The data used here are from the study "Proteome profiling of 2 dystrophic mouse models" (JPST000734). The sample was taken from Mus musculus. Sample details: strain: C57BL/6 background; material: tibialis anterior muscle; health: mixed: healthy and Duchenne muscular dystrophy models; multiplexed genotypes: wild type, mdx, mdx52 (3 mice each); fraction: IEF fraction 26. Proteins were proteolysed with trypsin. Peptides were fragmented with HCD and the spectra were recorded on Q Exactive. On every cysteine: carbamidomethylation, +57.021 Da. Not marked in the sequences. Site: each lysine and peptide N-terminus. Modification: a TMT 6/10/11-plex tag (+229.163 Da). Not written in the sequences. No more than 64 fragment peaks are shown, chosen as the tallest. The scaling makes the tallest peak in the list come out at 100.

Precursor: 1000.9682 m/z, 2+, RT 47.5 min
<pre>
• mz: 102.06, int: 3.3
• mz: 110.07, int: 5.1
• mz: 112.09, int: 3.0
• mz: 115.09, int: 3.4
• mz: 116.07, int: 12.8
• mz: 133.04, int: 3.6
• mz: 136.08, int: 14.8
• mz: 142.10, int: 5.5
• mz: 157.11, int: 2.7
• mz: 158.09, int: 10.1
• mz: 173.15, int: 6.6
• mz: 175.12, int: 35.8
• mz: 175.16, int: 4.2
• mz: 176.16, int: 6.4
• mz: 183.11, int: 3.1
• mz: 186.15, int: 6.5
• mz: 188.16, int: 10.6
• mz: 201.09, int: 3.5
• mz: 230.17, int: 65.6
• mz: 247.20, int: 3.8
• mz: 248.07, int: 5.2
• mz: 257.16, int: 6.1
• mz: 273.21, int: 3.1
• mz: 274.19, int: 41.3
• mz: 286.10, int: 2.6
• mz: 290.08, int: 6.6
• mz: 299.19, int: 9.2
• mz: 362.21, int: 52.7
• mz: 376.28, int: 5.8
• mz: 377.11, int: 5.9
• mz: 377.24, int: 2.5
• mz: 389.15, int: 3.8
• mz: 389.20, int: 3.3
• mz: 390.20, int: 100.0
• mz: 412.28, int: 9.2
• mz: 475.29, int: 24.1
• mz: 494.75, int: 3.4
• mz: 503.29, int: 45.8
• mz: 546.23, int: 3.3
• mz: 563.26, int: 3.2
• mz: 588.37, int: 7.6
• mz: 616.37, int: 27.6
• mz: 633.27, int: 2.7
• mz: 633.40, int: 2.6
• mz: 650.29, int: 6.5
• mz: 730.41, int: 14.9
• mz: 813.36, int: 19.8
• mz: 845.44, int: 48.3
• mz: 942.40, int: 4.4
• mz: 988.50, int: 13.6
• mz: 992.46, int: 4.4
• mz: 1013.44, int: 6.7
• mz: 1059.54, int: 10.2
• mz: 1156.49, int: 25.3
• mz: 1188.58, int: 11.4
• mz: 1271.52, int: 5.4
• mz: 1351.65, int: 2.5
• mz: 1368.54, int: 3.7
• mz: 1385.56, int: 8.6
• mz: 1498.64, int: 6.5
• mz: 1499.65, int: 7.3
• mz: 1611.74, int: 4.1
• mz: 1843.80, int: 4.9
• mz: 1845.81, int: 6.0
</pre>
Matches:
1. CLLNDE[Methyl]AEYSCEVR, 90%
Mods: methylation on E6 | Molecular formula: C80[13C]4H134N21[15N]O30S2 | Bond coverage: 12 of 13 | Protein: Titin (Ttn, A2ASS6) | Location: 14224-14237 | Organism: Mus musculus
Fragment annotation:
<pre>
• mz: 102.06, int: 3.3 = E immonium
• mz: 110.07, int: 5.1 = none
• mz: 112.09, int: 3.0 = R-NH3 immonium
• mz: 115.09, int: 3.4 = none
• mz: 116.07, int: 12.8 = none
• mz: 133.04, int: 3.6 = C(cam) immonium
• mz: 136.08, int: 14.8 = Y immonium
• mz: 142.10, int: 5.5 = none
• mz: 157.11, int: 2.7 = y1-H2O
• mz: 158.09, int: 10.1 = y1-NH3
• mz: 173.15, int: 6.6 = none
• mz: 175.12, int: 35.8 = y1
• mz: 175.16, int: 4.2 = none
• mz: 176.16, int: 6.4 = none
• mz: 183.11, int: 3.1 = none
• mz: 186.15, int: 6.5 = none
• mz: 188.16, int: 10.6 = none
• mz: 201.09, int: 3.5 = int AE
• mz: 230.17, int: 65.6 = intact tag
• mz: 247.20, int: 3.8 = none
• mz: 248.07, int: 5.2 = int SC
• mz: 257.16, int: 6.1 = y2-NH3
• mz: 273.21, int: 3.1 = none
• mz: 274.19, int: 41.3 = y2
• mz: 286.10, int: 2.6 = none
• mz: 290.08, int: 6.6 = int CE
• mz: 299.19, int: 9.2 = none
• mz: 362.21, int: 52.7 = a1
• mz: 376.28, int: 5.8 = none
• mz: 377.11, int: 5.9 = int SCE
• mz: 377.24, int: 2.5 = none
• mz: 389.15, int: 3.8 = int CEV
• mz: 389.20, int: 3.3 = none
• mz: 390.20, int: 100.0 = b1
• mz: 412.28, int: 9.2 = none
• mz: 475.29, int: 24.1 = a2
• mz: 494.75, int: 3.4 = none
• mz: 503.29, int: 45.8 = b2
• mz: 546.23, int: 3.3 = y4-NH3
• mz: 563.26, int: 3.2 = y4
• mz: 588.37, int: 7.6 = a3
• mz: 616.37, int: 27.6 = b3
• mz: 633.27, int: 2.7 = y5-NH3
• mz: 633.40, int: 2.6 = none
• mz: 650.29, int: 6.5 = y5
• mz: 730.41, int: 14.9 = b4
• mz: 813.36, int: 19.8 = y6
• mz: 845.44, int: 48.3 = b5
• mz: 942.40, int: 4.4 = y7
• mz: 988.50, int: 13.6 = b6
• mz: 992.46, int: 4.4 = precursor-NH3++
• mz: 1013.44, int: 6.7 = y8
• mz: 1059.54, int: 10.2 = b7
• mz: 1156.49, int: 25.3 = y9
• mz: 1188.58, int: 11.4 = b8
• mz: 1271.52, int: 5.4 = y10
• mz: 1351.65, int: 2.5 = b9
• mz: 1368.54, int: 3.7 = y11-NH3
• mz: 1385.56, int: 8.6 = y11
• mz: 1498.64, int: 6.5 = y12
• mz: 1499.65, int: 7.3 = y12 iso1
• mz: 1611.74, int: 4.1 = y13
• mz: 1843.80, int: 4.9 = none
• mz: 1845.81, int: 6.0 = none
</pre>